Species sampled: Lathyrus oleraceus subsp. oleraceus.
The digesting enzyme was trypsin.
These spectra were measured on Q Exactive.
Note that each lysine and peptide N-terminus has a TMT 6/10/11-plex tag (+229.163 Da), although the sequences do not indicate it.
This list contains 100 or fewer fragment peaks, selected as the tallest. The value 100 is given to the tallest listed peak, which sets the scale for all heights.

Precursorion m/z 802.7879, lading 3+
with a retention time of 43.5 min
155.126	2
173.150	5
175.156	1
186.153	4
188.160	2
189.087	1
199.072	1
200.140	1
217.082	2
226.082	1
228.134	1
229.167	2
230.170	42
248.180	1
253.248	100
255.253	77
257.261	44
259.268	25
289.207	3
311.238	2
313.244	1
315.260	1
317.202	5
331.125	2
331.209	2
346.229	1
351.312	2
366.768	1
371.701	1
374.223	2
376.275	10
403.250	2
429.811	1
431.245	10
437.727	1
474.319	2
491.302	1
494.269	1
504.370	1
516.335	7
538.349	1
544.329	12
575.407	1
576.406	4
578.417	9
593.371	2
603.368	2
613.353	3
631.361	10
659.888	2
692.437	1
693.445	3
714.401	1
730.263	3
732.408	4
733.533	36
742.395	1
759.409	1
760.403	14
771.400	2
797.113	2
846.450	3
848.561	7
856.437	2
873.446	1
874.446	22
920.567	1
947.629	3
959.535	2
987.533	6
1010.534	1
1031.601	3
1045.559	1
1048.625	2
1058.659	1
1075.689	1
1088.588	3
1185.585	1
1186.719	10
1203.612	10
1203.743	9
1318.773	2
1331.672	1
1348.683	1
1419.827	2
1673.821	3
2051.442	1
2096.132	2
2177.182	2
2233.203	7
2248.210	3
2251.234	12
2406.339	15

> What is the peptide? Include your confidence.
SGGLSENLTDQQVDKK
ID confidence: firm, 99%

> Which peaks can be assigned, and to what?
228.134  int(GGL)
230.170  cleaved tag
289.207  a1
317.202  b1
331.125  int(SEN)
346.229  a2
374.223  b2
376.275  y1
403.250  a3
431.245  b3
474.319  y4++
516.335  a4
538.349  y5++
544.329  b4
593.371  y6-H2O++
603.368  a5
613.353  b5-H2O
631.361  b5
659.888  y7++
732.408  a6
733.533  y2
742.395  b6-H2O
760.403  b6
797.113  parent-NH3+++
846.450  a7
848.561  y3
856.437  b7-H2O
874.446  b7
947.629  y4
959.535  a8
987.533  b8
1058.659  y5-NH3
1075.689  y5
1088.588  b9
1185.585  b10-H2O
1186.719  y6-NH3
1203.612  b10
1203.743  y6
1318.773  y7
1331.672  b11
1419.827  y8
1673.821  b14
2406.339  parent